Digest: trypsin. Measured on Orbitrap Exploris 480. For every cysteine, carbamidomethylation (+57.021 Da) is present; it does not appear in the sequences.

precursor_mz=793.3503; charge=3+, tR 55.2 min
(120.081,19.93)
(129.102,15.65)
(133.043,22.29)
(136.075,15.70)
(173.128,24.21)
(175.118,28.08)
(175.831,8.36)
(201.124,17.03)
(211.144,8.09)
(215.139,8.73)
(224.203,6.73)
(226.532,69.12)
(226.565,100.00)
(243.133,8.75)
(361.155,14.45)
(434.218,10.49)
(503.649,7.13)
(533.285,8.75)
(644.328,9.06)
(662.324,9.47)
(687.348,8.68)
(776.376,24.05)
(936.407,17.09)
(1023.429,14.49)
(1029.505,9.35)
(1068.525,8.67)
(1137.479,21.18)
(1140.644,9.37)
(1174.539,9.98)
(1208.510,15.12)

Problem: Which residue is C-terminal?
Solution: Residue: arginine (R).

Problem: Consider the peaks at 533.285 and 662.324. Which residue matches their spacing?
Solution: The distance between the peaks is 129.039, which fits the residue mass of glutamate (E), 129.043.

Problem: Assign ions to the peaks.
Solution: 133.043 = C(cam) immonium, 173.128 = a(2), 175.118 = y(1), 201.124 = b(2), 361.155 = b(3), 434.218 = y(3), 533.285 = y(4), 644.328 = y(5)-H2O, 662.324 = y(5), 776.376 = y(6), 936.407 = y(7), 1023.429 = y(8), 1137.479 = y(9), 1208.510 = y(10)

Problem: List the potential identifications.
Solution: SLCSPCGPTPLANSCNEVCVR - 0.99

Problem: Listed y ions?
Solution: y1, y3, y4, y5, y6, y7, y8, y9 and y10.

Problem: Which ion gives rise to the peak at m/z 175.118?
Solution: m/z: 175.118 | Ion: y(1) | Description: the last residue (R), charge 1+